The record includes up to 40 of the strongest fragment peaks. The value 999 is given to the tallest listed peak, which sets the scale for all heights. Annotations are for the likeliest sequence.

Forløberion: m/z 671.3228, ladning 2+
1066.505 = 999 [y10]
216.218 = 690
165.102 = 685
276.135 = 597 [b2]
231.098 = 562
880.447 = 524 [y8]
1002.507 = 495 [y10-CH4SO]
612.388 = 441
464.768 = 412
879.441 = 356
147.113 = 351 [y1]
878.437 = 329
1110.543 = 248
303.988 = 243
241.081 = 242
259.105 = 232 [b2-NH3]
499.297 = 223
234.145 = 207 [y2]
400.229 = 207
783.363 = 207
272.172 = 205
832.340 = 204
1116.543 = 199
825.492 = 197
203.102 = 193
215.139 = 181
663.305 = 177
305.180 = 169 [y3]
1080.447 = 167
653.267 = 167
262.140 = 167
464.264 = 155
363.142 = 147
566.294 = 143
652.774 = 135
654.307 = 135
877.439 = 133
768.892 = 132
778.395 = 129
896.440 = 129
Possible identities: {"FQGEDTVM(+15.99)IASK": "likely"}
Measured neutral mass: 1340.631 Da

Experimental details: The sample under study is from Bos taurus. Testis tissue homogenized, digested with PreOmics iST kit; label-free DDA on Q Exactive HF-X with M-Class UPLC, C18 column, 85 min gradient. Sample conditions: material: testes parenchyma. Digested with trypsin. Fragmentation by HCD.